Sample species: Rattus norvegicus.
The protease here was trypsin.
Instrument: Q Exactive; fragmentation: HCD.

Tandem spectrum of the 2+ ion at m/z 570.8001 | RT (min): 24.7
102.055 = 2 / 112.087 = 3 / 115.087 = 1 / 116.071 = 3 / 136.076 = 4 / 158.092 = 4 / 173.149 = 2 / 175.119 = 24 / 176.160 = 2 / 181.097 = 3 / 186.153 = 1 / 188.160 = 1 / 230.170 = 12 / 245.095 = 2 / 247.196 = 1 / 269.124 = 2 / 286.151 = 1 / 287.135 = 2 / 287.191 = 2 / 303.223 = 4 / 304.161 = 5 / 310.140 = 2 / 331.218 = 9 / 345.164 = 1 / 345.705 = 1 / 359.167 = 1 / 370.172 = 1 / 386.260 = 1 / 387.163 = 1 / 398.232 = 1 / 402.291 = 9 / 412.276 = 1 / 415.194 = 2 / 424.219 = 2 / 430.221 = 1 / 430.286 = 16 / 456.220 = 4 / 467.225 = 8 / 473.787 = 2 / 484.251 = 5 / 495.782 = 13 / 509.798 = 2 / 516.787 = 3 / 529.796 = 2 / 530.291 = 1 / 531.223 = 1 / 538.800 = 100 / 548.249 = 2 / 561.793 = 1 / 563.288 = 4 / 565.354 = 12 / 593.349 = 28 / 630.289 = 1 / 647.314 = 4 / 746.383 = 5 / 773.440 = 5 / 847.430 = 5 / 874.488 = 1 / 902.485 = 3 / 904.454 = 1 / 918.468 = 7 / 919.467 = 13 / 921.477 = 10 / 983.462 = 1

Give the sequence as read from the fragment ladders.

The precursor, m/z 570.8001 with charge state 2+, has neutral mass 1139.586 Da.

From the C-terminus, the y series, with water plus one proton (19.018) as its origin:
y1 175.119: +156.101 = R
y2 304.161: +129.042 = E
y4 548.249: +244.088 = a gap that could be D + E, or M(+15.99) + P
How far from the last y ion to MH+? 592.34 = residues left unassigned

b-ion ladder, read starting at the N-terminus, from a single proton (1.007):
b1 331.218: +330.211 = T with the terminal +229.16
b2 430.286: +99.068 = V
b3 593.349: +163.063 = Y

What the steps support is (+229.16)-TVY<gap 244.088>ER; they leave the rest open.

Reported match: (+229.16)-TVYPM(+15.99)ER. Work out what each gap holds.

244.088 Da is PM(+15.99), whose residues add up to 244.088.
Its calculated mass is 1139.585 Da, and the precursor gives 1139.586.

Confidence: 0.99
Explained peaks: y1 +R at 175.119; y2 +E at 304.161; y4 +PM(+15.99) at 548.249; b1 +(+229.16)-T at 331.218; b2 +V at 430.286; b3 +Y at 593.349; y1-NH3 at 158.092; y2-H2O at 286.151; y2-NH3 at 287.135; y4-CH4SO at 484.251; y4-NH3 at 531.223; y5-CH4SO at 647.314; y6-CH4SO at 746.383; b2-H2O at 412.276; b5-CH4SO at 773.440; b6-CH4SO at 902.485; a1 at 303.223; a2 at 402.291; a3 at 565.354; parent-CH4SO^2+ at 538.800; parent-H2O^2+ at 561.793; imm. E at 102.055; imm. R-NH3 at 112.087; imm. Y at 136.076; whole tag at 230.170